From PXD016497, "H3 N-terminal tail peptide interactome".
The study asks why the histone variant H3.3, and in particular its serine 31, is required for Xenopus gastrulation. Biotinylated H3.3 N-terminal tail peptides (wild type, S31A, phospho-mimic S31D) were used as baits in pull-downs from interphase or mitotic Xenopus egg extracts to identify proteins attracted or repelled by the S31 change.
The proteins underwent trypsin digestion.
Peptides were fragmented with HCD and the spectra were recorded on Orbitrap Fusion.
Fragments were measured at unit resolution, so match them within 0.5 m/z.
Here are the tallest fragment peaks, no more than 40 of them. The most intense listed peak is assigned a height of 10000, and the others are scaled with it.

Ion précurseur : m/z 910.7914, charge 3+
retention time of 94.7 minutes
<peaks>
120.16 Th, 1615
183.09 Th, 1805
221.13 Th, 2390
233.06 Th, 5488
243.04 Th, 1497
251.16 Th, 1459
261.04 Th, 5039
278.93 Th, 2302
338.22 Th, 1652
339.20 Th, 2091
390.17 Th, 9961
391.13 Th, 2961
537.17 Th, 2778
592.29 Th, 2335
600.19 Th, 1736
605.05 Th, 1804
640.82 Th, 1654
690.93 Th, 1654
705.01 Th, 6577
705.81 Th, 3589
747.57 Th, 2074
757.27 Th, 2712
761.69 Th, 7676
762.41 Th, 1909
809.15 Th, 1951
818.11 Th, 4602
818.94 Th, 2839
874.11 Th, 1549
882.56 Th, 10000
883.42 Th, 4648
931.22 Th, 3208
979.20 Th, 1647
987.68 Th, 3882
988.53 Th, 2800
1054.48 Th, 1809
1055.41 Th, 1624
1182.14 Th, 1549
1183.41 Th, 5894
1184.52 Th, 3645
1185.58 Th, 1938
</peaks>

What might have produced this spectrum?
EAHFVRTGGVEPQLLEPIPYEFMA 99%

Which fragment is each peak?
221.13 [y2]; 757.27 [y6]; 338.22 [b3]; 243.04 [b4++]; 1054.48 [b10]; 1183.41 [b11]; 592.29 [b11++]; 640.82 [b12++]; 705.01 [b13++]; 761.69 [b14++]; 818.11 [b15++]; 882.56 [b16++]; 931.22 [b17++]; 987.68 [b18++]; 1182.14 [b21++]; 183.09 [b2-H2O]; 809.15 [b15-H2O++]; 120.16 [imm. F]; 1184.52 [b11 M+1]

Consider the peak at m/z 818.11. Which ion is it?
At m/z 818.11: b15++, corresponding to the first 15 residues (EAHFVRTGGVEPQLL), charge 2+.

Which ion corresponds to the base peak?
The ion b16++ accounts for m/z 882.56: the first 16 residues (EAHFVRTGGVEPQLLE), charge 2+.

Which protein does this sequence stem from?
Large ribosomal subunit protein eL21 (rpl21.L, Q7SZB3), residues 137 to 160; the same sequence is also encoded elsewhere (other genes: 2).